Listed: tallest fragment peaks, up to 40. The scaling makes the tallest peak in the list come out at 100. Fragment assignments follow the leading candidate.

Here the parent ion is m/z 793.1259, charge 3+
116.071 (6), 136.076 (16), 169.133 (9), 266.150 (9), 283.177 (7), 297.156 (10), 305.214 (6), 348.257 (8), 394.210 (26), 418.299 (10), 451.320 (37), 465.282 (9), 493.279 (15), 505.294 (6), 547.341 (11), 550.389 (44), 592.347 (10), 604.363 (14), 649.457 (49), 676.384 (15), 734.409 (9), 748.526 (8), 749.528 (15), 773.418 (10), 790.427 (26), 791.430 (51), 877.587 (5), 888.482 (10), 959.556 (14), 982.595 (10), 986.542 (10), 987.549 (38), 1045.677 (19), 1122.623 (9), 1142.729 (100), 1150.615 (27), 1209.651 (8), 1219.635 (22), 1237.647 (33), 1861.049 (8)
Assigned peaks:
- y1+, 451.320
- y2+, 550.389
- y3+, 649.457
- y4+, 748.526
- b1+, 418.299
- b2+, 547.341
- b3+, 676.384
- b5+, 790.427
- b7+, 986.542
- int(PPA), 266.150
- int(PAQ), 297.156
- int(PPAQ), 394.210
- int(PPAQV), 493.279
- int(PPAQVV), 592.347
- imm(Y), 136.076
- whole tag, 305.214
Peptide: [+304.2071]-LEEGGPVYSPPAQVVVK[+304.2071]
Certainty: confident
Modifications: a TMTpro tag on the N-terminus and a TMTpro tag on K17; Chemical formula: C97[13C]14H179N21[15N]4O31; Monoisotopic mass: 2376.3550 Da; Error: +0.4 ppm; Explained intensity: 40%; Bonds covered: 9 of 16; Stretches of unproven order: P6-V7, Y8-Q13

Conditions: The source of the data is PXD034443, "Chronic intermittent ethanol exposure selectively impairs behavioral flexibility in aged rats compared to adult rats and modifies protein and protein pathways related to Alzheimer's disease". The sample was obtained from Rattus norvegicus. Sample details: material: hippocampus; time: aged (70 weeks old at start); tmt mix: ethanol gavage and water gavage rats; fraction: 1. Digestion protease: trypsin. What were the spectra measured on? Q Exactive HF.